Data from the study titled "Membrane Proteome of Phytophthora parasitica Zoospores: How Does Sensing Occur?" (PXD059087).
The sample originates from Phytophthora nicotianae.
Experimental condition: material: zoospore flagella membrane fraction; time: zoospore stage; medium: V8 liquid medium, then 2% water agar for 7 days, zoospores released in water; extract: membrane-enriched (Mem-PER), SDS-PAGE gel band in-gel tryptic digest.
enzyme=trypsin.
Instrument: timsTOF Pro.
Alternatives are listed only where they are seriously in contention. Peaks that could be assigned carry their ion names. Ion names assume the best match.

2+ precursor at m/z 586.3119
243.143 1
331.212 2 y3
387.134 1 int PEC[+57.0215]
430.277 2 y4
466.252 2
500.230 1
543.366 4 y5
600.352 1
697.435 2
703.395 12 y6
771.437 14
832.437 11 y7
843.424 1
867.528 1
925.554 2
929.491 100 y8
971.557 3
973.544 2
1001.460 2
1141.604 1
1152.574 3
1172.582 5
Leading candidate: IEPEC[+57.0215]IVVGR
ID confidence: 0.99
Lower-ranked matches: none in contention
Elemental formula: C50H86N14O16S
Precursor error: +2.2 ppm
Share of listed intensity explained: 76%
Bond coverage: 6 of 9
From protein: Polymer-forming cytoskeletal protein (AM587_10008320, W2NW37)
Protein positions: 165-174
Protein's organism: Phytophthora nicotianae